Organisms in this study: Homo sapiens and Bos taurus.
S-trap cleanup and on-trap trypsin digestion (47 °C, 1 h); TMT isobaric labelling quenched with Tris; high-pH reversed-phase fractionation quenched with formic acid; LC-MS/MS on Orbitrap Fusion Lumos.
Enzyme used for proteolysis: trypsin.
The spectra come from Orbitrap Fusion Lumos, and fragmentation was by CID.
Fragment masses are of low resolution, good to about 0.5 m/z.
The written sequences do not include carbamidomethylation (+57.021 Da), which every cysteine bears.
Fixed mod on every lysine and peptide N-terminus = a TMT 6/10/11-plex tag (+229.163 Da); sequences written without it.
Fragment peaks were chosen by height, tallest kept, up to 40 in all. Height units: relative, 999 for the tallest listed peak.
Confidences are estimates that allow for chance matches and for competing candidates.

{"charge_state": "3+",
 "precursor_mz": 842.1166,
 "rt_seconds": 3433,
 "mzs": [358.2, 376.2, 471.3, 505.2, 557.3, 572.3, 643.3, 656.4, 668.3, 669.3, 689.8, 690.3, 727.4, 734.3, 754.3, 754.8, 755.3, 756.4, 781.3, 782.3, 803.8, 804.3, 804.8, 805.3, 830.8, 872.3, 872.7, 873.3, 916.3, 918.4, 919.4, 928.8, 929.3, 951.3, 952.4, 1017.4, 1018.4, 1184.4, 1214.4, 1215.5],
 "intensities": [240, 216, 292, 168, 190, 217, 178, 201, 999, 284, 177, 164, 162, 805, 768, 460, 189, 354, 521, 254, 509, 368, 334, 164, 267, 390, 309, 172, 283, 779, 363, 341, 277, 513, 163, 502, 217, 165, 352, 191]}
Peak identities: 376.2: y1 +K; 505.2: y2 +E; 668.3: y3 +Y; 781.3: y4 +I; 918.4: y5 +H; 1017.4: y6 +V; 572.3: b3 +TQI; 643.3: b4 +A; 916.3: b6 +IC; 689.8: b10^2+; 754.3: b11^2+ +E; 803.8: b12^2+ +V; 872.3: b13^2+ +H; 928.8: b14^2+ +I; 358.2: y1-H2O; 756.4: b5 or y10^2+; 669.3: y3 M+1; 782.3: y4 M+1; 919.4: y5 M+1; 1018.4: y6 M+1
Suggested sequence: TQIAICPNNHEVHIYEK
Reliability: 99%
PTMs: only the fixed ones; Elemental formula: C106[13C]8H180N28[15N]2O32S; Precursor mass error: -1.2 ppm; Matched intensity: 57%; Bond coverage: 10 of 16; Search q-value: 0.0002; Precursor neutral mass: 2523.328 Da; Order taken from the database: T1-I3, I5-C6, P7-H10